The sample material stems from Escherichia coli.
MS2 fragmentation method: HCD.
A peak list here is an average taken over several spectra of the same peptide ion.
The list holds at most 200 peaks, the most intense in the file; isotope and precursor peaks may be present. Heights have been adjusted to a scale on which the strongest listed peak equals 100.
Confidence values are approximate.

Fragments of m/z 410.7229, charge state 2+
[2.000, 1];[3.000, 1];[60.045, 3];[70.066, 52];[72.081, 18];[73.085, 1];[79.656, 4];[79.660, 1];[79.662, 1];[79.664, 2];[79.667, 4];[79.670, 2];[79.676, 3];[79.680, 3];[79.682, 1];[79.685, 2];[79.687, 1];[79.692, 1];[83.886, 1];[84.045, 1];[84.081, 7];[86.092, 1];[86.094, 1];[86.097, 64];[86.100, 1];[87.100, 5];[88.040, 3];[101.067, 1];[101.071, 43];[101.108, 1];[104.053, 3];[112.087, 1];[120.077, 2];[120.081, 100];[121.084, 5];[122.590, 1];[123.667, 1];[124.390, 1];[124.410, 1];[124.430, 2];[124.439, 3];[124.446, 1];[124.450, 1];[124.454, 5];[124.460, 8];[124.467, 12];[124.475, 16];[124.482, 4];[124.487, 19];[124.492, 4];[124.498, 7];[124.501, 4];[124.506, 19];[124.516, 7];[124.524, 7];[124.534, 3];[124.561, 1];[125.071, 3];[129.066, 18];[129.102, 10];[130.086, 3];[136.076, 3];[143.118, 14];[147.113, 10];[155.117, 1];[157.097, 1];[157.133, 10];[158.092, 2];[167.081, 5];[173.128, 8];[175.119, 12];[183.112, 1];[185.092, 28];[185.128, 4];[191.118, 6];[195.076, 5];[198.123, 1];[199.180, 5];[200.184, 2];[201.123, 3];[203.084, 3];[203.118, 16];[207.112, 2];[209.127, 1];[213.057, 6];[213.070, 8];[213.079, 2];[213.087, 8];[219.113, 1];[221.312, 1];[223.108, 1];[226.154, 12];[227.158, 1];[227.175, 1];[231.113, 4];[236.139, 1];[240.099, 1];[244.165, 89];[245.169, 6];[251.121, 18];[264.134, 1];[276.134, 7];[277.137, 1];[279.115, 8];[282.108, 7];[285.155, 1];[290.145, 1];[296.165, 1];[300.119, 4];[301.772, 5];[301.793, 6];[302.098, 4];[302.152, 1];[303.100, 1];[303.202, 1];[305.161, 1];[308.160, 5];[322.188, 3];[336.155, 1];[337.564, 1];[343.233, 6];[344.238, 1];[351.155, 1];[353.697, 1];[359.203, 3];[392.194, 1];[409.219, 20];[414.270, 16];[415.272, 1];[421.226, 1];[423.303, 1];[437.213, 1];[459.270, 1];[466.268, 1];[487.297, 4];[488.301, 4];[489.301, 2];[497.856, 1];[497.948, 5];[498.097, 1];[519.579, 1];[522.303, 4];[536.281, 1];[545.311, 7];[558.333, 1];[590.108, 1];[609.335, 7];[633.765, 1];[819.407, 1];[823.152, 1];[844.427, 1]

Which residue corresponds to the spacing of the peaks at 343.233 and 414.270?
Gap 71.037: alanine (A), residue mass 71.037.

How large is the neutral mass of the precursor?
Neutral mass = 2 × (m/z − 1.00728) = 819.431 Da.

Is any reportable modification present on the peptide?
No, nothing to report.

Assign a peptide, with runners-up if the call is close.
GAFMAVPK (0.99)

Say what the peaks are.
immonium F = 120.081; y2 = 244.165; immonium P = 70.066; a2 = 101.071; b2 = 129.066; int. FM-CO = 251.121; immonium V = 72.081; y4 = 414.270; y2-H2O = 226.154; y1 = 147.113; y1-H2O = 129.102; int. FM = 279.115; y5 = 545.311; immonium K-NH3 = 84.081; b3 = 276.134; y2 13C = 245.169; y3 = 343.233; int. AF-CO = 191.118; immonium F 13C = 121.084; y1-NH3 = 130.086; int. MA = 203.084; immonium M = 104.053; int. AF = 219.113; immonium K = 101.108; int. MAV = 302.152; b3 13C = 277.137; y4 13C = 415.272; y2-H2O 13C = 227.158; y3 13C = 344.238; immonium V 13C = 73.085

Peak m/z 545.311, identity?
m/z 545.311 is due to y5, that is, the last 5 residues (MAVPK), charge 1+.